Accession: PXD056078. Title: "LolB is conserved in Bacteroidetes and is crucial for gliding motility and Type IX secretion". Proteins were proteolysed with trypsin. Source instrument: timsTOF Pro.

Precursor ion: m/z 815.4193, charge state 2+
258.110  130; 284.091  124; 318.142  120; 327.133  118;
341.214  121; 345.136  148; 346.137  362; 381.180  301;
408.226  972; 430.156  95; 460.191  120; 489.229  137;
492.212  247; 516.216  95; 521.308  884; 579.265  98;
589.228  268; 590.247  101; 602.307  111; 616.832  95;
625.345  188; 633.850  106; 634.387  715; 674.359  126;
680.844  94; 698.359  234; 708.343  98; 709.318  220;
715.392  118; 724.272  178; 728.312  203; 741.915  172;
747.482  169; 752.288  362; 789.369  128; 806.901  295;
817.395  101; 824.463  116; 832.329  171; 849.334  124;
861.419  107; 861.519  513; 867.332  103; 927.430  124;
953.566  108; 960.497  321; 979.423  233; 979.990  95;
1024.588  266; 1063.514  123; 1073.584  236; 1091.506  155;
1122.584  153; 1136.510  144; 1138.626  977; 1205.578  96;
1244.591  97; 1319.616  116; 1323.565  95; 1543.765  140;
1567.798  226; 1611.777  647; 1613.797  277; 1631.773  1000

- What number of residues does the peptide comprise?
  13 amino acid residues.

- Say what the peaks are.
  int EQ (258.110), b3-H2O (346.137), y3 (408.226), b4 (492.212), y4 (521.308), b5-NH3 (589.228), y10^2 (633.850), y5 (634.387), y11^2 (698.359), y6 (747.482), b6-NH3 (752.288), precursor-NH3^2 (806.901), y7 (861.519), b8-NH3 (979.423), y8 (1024.588), b9-H2O (1091.506), y9 (1138.626), b10-NH3 (1205.578), b11-NH3 (1319.616)

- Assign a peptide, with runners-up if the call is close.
  FSEQNYNLLLNFK [confident]

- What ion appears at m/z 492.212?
  m/z: 492.212 | Ion: b4 | Description: the first 4 residues (FSEQ), charge 1+

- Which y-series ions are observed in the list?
  y3, y4, y5, y6, y7, y8, y9, y10 and y11.

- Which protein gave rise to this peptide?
  SusC-like TonB-dependent receptor (Fjoh_0403, A5FMY7), residues 561 to 573.

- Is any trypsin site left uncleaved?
  It has none.